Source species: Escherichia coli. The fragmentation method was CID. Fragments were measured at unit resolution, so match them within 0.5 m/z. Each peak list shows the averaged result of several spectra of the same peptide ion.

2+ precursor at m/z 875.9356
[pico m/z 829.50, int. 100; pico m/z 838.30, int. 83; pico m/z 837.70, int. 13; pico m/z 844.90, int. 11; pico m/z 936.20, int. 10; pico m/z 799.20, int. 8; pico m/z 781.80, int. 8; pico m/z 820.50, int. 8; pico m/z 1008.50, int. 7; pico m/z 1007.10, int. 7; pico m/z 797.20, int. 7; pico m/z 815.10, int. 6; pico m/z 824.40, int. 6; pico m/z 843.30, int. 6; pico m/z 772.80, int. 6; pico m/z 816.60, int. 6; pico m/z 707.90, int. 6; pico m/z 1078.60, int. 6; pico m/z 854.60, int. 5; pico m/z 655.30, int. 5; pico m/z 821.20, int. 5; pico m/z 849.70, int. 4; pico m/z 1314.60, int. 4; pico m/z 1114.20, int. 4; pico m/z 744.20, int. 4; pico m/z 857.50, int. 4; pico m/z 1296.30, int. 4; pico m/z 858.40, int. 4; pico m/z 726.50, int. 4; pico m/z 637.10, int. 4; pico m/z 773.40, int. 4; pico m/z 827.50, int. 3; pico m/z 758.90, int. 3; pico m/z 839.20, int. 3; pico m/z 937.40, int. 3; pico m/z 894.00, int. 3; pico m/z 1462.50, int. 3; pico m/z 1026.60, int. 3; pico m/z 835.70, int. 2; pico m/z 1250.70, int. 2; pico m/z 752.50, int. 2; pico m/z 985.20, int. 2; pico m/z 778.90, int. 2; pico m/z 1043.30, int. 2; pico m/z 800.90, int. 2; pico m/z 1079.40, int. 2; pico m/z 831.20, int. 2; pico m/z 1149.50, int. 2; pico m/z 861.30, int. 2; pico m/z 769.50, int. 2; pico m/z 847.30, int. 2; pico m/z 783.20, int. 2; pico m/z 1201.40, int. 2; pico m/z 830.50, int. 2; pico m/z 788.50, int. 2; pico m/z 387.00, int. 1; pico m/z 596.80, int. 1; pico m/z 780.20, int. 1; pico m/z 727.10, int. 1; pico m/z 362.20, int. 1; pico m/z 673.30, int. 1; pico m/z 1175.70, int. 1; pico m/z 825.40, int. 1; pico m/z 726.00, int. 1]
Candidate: SLSVNTAAAGGNASLM[+15.9949]TIG
Confidence: 0.99
Molecular formula: C71H123N21O28S
Calculated monoisotopic mass: 1749.8567 Da
Matched intensity: 14%
Bonds covered: 8 of 18
Matched peaks: b4 = 387.00, y6 = 637.10, b8-NH3 = 727.10, b8 = 744.20, b9-H2O = 797.20, b9 = 815.10, y10 = 936.20, y11 = 1007.10, b12 = 1043.30, b13 = 1114.20, y13 = 1149.50, b14 = 1201.40, b15-H2O = 1296.30, b15 = 1314.60